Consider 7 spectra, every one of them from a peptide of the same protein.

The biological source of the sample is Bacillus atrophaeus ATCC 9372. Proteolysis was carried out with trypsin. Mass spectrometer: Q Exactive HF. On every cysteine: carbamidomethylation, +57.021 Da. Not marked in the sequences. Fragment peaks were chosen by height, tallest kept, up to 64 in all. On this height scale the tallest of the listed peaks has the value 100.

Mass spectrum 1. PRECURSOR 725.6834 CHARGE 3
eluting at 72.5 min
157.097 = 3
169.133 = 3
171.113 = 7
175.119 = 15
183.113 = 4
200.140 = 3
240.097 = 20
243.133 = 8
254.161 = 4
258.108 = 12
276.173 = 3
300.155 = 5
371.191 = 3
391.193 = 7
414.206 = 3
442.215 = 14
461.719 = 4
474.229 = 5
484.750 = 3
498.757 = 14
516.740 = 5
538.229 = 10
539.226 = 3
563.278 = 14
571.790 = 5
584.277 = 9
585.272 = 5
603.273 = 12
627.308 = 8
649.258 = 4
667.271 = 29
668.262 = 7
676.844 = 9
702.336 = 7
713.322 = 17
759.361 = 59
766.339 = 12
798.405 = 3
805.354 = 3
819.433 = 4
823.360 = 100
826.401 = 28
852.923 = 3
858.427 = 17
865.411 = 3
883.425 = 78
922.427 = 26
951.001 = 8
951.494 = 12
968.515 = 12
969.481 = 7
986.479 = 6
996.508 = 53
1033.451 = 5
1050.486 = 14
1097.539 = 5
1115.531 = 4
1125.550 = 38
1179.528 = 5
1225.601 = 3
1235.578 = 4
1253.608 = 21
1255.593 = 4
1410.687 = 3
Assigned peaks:
- 175.119: y1 +R
- 391.193: y3 +TD
- 538.229: y4 +M(ox)
- 667.271: y5 +E
- 766.339: y6 +V
- 823.360: y7 +G
- 922.427: y8 +V
- 461.719: y8²⁺
- 1050.486: y9 +Q
- 1179.528: y10 +E
- 254.161: b2 +RP
- 584.277: b5 +NTD
- 713.322: b6 +E
- 826.401: b7 +L
- 883.425: b8 +G
- 442.215: b8²⁺
- 996.508: b9 +L
- 498.757: b9²⁺
- 1125.550: b10 +E
- 563.278: b10²⁺
- 1253.608: b11 +Q
- 627.308: b11²⁺
- 676.844: b12²⁺ +V
- 474.229: y4-CH4SO
- 603.273: y5-CH4SO
- 649.258: y5-H2O
- 702.336: y6-CH4SO
- 759.361: y7-CH4SO
- 805.354: y7-H2O
- 858.427: y8-CH4SO
- 1033.451: y9-NH3
- 516.740: y9-H2O²⁺
- 1115.531: y10-CH4SO
- 865.411: b8-H2O
- 798.405: a7
- 968.515: a9
- 157.097: VG internal
- 171.113: LG internal
- 240.097: EQ-H2O internal
- 243.133: EL internal
- 258.108: EQ internal
- 300.155: ELG internal
- 371.191: LEQ internal
Likeliest peptide: RPNTDELGLEQVGVEM(ox)TDR, 0.99

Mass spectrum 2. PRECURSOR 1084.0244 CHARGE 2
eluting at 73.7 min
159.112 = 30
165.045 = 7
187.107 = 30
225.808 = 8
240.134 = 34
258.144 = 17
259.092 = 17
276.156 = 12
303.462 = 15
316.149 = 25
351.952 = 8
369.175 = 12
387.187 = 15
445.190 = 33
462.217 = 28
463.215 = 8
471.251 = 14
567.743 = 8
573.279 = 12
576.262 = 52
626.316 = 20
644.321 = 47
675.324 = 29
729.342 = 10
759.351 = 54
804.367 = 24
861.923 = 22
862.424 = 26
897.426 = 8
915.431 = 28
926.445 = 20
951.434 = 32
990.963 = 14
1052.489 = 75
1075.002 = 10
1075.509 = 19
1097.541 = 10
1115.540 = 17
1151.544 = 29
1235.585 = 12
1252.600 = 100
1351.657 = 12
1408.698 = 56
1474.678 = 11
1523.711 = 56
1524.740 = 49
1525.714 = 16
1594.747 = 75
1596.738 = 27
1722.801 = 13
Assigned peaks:
- 276.156: y2 +EK
- 462.217: y4 +GE
- 576.262: y5 +N
- 675.324: y6 +V
- 804.367: y7 +E
- 951.434: y8 +F
- 1052.489: y9 +T
- 1151.544: y10 +V
- 1252.600: y11 +T
- 1351.657: y12 +V
- 1408.698: y13 +G
- 1523.711: y14 +D
- 1594.747: y15 +A
- 861.923: y16²⁺ +K
- 926.445: y17²⁺ +E
- 990.963: y18²⁺ +E
- 187.107: b2 +SV
- 316.149: b3 +E
- 445.190: b4 +E
- 573.279: b5 +K
- 644.321: b6 +A
- 759.351: b7 +D
- 915.431: b9 +GV
- 1115.540: b11 +TV
- 258.144: y2-H2O
- 387.187: y3-H2O
- 1235.585: y11-NH3
- 626.316: b6-H2O
- 897.426: b9-H2O
- 1097.541: b11-H2O
- 1474.678: b14-H2O
- 159.112: a2
- 1075.002: precursor-H2O²⁺
- 1075.509: precursor-NH3²⁺
- 259.092: EE internal
- 862.424: y16²⁺ iso1
Likeliest peptide: SVEEKADGVTVTFEVNGEEK, 0.99

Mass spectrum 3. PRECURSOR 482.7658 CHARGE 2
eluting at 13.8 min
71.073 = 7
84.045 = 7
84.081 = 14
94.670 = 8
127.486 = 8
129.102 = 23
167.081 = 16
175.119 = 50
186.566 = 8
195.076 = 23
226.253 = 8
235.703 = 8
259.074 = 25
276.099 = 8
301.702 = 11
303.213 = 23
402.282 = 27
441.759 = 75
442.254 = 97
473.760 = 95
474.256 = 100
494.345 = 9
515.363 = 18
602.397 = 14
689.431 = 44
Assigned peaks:
- 175.119: y1 +R
- 303.213: y2 +K
- 402.282: y3 +V
- 515.363: y4 +L
- 602.397: y5 +S
- 301.702: y5²⁺
- 689.431: y6 +S
- 276.099: b2 +QM(ox)
- 259.074: b2-NH3
- 473.760: precursor-H2O²⁺
- 474.256: precursor-NH3²⁺
- 84.045: immonium Q-NH3
- 84.081: immonium K-NH3
Likeliest peptide: QM(ox)SSLVKR, 0.99

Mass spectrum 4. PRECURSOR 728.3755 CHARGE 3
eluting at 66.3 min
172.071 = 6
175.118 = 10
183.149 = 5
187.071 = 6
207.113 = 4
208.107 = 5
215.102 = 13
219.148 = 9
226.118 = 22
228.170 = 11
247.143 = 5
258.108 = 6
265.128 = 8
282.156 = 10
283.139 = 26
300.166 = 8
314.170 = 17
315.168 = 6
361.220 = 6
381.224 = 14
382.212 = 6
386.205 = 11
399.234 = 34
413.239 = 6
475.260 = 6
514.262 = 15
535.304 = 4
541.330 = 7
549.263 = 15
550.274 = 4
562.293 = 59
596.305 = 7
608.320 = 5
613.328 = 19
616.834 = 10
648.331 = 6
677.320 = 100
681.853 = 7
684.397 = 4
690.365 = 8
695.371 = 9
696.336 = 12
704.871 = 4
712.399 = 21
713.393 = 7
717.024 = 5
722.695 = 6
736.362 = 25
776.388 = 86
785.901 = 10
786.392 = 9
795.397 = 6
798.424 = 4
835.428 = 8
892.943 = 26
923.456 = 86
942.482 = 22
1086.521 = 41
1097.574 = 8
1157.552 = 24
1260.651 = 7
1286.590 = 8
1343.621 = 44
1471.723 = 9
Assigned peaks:
- 175.118: y1 +R
- 361.220: y3 +SV
- 475.260: y4 +N
- 562.293: y5 +S
- 677.320: y6 +D
- 776.388: y7 +V
- 923.456: y8 +F
- 1086.521: y9 +Y
- 1157.552: y10 +A
- 1286.590: y11 +E
- 1343.621: y12 +G
- 1471.723: y13 +K
- 736.362: y13²⁺
- 785.901: y14²⁺ +V
- 835.428: y15²⁺ +V
- 892.943: y16²⁺ +D
- 942.482: y17²⁺ +V
- 172.071: b2 +GN
- 300.166: b3 +K
- 399.234: b4 +V
- 514.262: b5 +D
- 613.328: b6 +V
- 712.399: b7 +V
- 1260.651: b12
- 282.156: b3-H2O
- 283.139: b3-NH3
- 381.224: b4-H2O
- 382.212: b4-NH3
- 596.305: b6-NH3
- 695.371: b7-NH3
- 722.695: precursor-NH3³⁺
- 187.071: GE internal
- 215.102: VD internal
- 219.148: FV-CO internal
- 228.170: KV internal
- 247.143: FV internal
- 258.108: GEA internal
- 314.170: VDV internal
- 315.168: KGE internal
- 386.205: KGEA internal
- 413.239: VDVV internal
Likeliest peptide: GNKVDVVKGEAYFVDSNSVR, 0.99

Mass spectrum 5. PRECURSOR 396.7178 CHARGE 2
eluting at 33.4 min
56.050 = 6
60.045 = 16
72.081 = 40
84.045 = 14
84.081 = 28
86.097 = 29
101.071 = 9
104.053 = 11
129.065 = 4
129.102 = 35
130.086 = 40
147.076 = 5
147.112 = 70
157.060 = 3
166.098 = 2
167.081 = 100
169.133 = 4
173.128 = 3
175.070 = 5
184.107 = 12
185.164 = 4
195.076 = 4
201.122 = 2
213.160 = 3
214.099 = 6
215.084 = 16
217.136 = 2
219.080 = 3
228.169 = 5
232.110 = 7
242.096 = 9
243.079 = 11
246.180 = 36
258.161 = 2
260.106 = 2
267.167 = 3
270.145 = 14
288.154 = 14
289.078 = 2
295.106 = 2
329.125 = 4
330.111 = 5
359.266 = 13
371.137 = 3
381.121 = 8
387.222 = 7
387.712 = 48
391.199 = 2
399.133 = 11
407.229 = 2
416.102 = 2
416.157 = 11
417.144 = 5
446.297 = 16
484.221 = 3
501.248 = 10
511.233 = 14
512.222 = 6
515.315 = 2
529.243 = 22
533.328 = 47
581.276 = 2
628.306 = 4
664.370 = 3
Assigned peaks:
- 147.112: y1 +K
- 246.180: y2 +V
- 359.266: y3 +L
- 446.297: y4 +S
- 533.328: y5 +S
- 267.167: y5²⁺
- 664.370: y6 +M
- 260.106: b2 +QM
- 129.102: y1-H2O
- 130.086: y1-NH3
- 228.169: y2-H2O
- 515.315: y5-H2O
- 258.161: y5-H2O²⁺
- 242.096: b2-H2O
- 243.079: b2-NH3
- 329.125: b3-H2O
- 330.111: b3-NH3
- 416.157: b4-H2O
- 417.144: b4-NH3
- 529.243: b5-H2O
- 628.306: b6-H2O
- 101.071: a1
- 232.110: a2
- 387.712: precursor-H2O²⁺
- 147.076: SS-CO internal
- 157.060: SS-H2O internal
- 173.128: SL-CO internal
- 175.070: SS internal
- 185.164: LV-CO internal
- 201.122: SL internal
- 213.160: LV internal
- 219.080: MS internal
- 270.145: SSL-H2O internal
- 288.154: SSL internal
- 387.222: SSLV internal
- 60.045: immonium S
- 72.081: immonium V
- 84.045: immonium Q-NH3
- 84.081: immonium K-NH3
- 86.097: immonium L/I
- 104.053: immonium M
Likeliest peptide: QMSSLVK, 0.99

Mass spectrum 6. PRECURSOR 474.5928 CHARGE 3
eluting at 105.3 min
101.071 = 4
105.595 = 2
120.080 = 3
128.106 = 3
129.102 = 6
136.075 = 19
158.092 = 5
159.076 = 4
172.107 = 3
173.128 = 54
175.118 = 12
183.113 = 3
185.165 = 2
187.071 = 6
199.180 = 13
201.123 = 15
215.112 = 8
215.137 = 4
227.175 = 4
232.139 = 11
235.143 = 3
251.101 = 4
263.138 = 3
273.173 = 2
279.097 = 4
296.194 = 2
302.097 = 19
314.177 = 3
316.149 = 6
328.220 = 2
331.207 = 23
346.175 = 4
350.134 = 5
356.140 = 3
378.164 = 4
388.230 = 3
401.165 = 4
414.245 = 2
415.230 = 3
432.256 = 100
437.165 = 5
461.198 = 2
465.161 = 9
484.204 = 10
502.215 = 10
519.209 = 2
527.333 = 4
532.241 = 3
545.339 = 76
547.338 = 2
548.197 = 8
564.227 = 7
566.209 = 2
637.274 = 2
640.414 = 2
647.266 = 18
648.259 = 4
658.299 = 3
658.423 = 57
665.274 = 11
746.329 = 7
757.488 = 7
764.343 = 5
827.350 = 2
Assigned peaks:
- 175.118: y1 +R
- 232.139: y2 +G
- 331.207: y3 +V
- 432.256: y4 +T
- 545.339: y5 +I
- 273.173: y5²⁺
- 658.423: y6 +L
- 757.488: y7 +V
- 201.123: b2 +TV
- 316.149: b3 +D
- 502.215: b5 +AD
- 665.274: b6 +Y
- 764.343: b7 +V
- 158.092: y1-NH3
- 215.112: y2-NH3
- 314.177: y3-NH3
- 414.245: y4-H2O
- 415.230: y4-NH3
- 527.333: y5-H2O
- 640.414: y6-H2O
- 183.113: b2-H2O
- 484.204: b5-H2O
- 647.266: b6-H2O
- 746.329: b7-H2O
- 173.128: a2
- 159.076: DA-CO internal
- 187.071: DA internal
- 199.180: LI-CO internal
- 215.137: IT internal
- 227.175: LI internal
- 235.143: YV-CO internal
- 251.101: DY-CO internal
- 263.138: YV internal
- 279.097: DY internal
- 302.097: DAD internal
- 328.220: LIT internal
- 350.134: ADY internal
- 378.164: DYV internal
- 401.165: VDAD internal
- 465.161: DADY internal
- 136.075: immonium Y
Likeliest peptide: TVDADYVLITVGR, 0.99

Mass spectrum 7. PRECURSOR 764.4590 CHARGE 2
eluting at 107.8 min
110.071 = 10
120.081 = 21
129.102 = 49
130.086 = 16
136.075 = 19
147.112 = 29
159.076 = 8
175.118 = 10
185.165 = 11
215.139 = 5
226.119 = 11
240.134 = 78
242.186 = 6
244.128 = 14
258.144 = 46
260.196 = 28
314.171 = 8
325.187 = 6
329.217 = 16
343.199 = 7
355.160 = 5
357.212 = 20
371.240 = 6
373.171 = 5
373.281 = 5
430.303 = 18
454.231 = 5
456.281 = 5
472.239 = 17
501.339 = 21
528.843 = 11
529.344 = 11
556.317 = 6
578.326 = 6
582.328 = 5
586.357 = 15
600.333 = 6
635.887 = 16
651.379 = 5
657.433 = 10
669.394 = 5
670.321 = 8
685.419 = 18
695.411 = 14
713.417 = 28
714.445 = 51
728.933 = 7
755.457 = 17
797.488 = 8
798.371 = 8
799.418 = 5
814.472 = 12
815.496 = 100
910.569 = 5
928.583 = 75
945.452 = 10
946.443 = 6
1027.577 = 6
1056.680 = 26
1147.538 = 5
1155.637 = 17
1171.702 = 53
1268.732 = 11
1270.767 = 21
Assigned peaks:
- 147.112: y1 +K
- 260.196: y2 +L
- 373.281: y3 +L
- 430.303: y4 +G
- 501.339: y5 +A
- 657.433: y7 +GV
- 714.445: y8 +G
- 815.496: y9 +T
- 928.583: y10 +L
- 1056.680: y11 +K
- 528.843: y11²⁺
- 1171.702: y12 +D
- 586.357: y12²⁺
- 1270.767: y13 +V
- 635.887: y13²⁺
- 685.419: y14²⁺ +V
- 728.933: y15²⁺ +S
- 159.076: b2 +AS
- 258.144: b3 +V
- 357.212: b4 +V
- 472.239: b5 +D
- 600.333: b6 +K
- 713.417: b7 +L
- 814.472: b8 +T
- 1027.577: b11 +GGV
- 1155.637: b13 +AG
- 578.326: b13²⁺
- 1268.732: b14 +L
- 129.102: y1-H2O
- 130.086: y1-NH3
- 242.186: y2-H2O
- 797.488: y9-H2O
- 910.569: y10-H2O
- 456.281: y10-NH3²⁺
- 240.134: b3-H2O
- 454.231: b5-H2O
- 582.328: b6-H2O
- 695.411: b7-H2O
- 329.217: a4
- 755.457: precursor-H2O²⁺
- 215.139: LT internal
- 244.128: DK internal
- 314.171: VVD internal
- 343.199: VDK internal
- 529.344: y11²⁺ iso1
Likeliest peptide: ASVVDKLTGGVAGLLK, 0.99

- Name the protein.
  Dihydrolipoyl dehydrogenase (BATR1942_05075, A0ABM5LVS4).

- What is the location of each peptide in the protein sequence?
  ASVVDKLTGGVAGLLK (93-108), GNKVDVVKGEAYFVDSNSVR (109-128), QMSSLVK (218-224), QMSSLVKR (218-225), SVEEKADGVTVTFEVNGEEK (243-262), TVDADYVLITVGR (263-275), RPNTDELGLEQVGVEMTDR (276-294).

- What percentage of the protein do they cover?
  96 of the 470 residues, or 20%.